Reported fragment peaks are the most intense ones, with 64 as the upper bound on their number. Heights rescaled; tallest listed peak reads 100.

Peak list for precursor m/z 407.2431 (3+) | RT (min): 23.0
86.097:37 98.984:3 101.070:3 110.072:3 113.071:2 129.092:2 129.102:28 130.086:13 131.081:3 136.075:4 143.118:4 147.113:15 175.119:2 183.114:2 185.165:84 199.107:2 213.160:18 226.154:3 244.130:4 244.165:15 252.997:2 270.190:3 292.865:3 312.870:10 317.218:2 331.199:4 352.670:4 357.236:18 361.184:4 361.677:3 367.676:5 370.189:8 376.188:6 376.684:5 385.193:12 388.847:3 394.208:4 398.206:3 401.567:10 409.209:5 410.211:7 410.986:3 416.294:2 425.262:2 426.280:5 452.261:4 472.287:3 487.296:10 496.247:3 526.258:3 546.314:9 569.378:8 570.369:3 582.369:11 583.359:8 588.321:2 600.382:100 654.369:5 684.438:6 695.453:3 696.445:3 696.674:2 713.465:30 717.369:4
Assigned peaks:
* 147.113 = y1 +K
* 317.218 = y3 +GI
* 546.314 = y9²⁺
* 452.261 = b7²⁺
* 129.102 = y1-H2O
* 130.086 = y1-NH3
* 410.211 = y7-NH3²⁺
* 394.208 = b6-NH3²⁺
* 401.567 = p-NH3³⁺
* 86.097 = Imm-L/I
* 101.070 = Imm-Q
* 136.075 = Imm-Y
Assignment: KVREYQVGIK
Posterior probability: 0.90
Alternative assignments: none
Molecular formula: C55H94N16O15
Calculated monoisotopic mass: 1218.7085 Da
Matched intensity: 23%
Cleavages seen: 3 of 9
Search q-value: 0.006
Observed mass: 1218.707 Da

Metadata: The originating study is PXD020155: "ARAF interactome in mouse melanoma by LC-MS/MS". This one is from Mus musculus. Sample details: strain: NRAS-mutated mouse melanoma cells; material: cultured melanoma cells; medium: HAM F-12 with 10% fetal bovine serum; extract: anti-ARAF immunoprecipitation, on-bead tryptic digest. The proteins had been digested by trypsin. MS/MS on Q Exactive HF-X, fragmentation by HCD.